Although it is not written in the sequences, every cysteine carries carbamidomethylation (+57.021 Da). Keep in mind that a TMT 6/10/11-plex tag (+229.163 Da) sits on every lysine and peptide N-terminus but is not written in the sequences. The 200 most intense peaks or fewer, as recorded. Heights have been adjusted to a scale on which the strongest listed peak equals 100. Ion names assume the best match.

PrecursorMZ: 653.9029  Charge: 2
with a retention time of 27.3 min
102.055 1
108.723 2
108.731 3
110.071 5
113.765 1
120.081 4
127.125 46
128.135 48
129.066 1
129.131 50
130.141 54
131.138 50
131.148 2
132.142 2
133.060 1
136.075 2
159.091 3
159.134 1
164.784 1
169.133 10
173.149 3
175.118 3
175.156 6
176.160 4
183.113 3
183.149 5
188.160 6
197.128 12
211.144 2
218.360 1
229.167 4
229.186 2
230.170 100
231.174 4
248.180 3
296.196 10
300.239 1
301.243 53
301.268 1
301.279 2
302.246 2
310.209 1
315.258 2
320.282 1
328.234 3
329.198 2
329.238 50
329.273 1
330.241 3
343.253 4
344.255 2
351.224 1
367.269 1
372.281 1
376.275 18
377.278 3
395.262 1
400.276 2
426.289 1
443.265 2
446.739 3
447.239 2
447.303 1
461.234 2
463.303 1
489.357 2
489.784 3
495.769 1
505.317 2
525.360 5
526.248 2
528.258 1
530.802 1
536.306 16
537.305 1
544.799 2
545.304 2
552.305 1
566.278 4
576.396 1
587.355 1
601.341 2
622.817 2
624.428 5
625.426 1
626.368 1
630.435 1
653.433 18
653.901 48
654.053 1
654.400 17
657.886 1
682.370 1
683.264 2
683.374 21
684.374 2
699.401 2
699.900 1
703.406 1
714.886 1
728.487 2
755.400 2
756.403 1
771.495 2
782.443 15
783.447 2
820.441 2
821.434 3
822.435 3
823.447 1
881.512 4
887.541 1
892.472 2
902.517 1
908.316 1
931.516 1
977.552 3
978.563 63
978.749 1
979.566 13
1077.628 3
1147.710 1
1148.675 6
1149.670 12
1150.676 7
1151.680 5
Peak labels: {"376.275": "y(1)", "536.306": "y(2)", "683.374": "y(3)", "782.443": "y(4)", "881.512": "y(5)", "978.563": "y(6)", "489.784": "y(6)++", "329.238": "b(1)", "426.289": "b(2)", "525.360": "b(3)", "624.428": "b(4)", "771.495": "b(5)", "301.243": "a(1)", "653.901": "precursor++", "169.133": "internal PV-CO", "197.128": "internal PV", "296.196": "internal PVV", "443.265": "internal PVVF", "120.081": "imm(F)", "230.170": "whole tag", "127.125": "tag reporter", "128.135": "tag reporter", "129.131": "tag reporter", "130.141": "tag reporter", "131.138": "tag reporter", "131.148": "tag reporter", "132.142": "tag reporter M+1", "231.174": "whole tag M+1", "302.246": "a(1) M+1", "330.241": "b(1) M+1", "377.278": "y(1) M+1", "537.305": "y(2) M+1", "625.426": "b(4) M+1", "654.400": "precursor++ M+1", "684.374": "y(3) M+1", "783.447": "y(4) M+1", "979.566": "y(6) M+1"}
Sequence: VPVVFCK (near certain)
Chemical formula: C56[13C]8H105N11[15N]2O13S
Precursor error: +2.1 ppm
Explained intensity: 78%
Bonds covered: 6 of 6
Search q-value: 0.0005
Source protein: Terminal uridylyl transferase 4 (ZCCHC11, A0A8V1A0M0)
Protein's organism: Gallus gallus
Neutral mass: 1305.791 Da

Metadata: Species sampled: Gallus gallus. The sample: strain: specific-pathogen-free chicken; material: bursa of Fabricius; fraction: 8. The peptides result from digestion with trypsin. Tandem mass spectra were obtained on Q Exactive Plus by means of HCD fragmentation.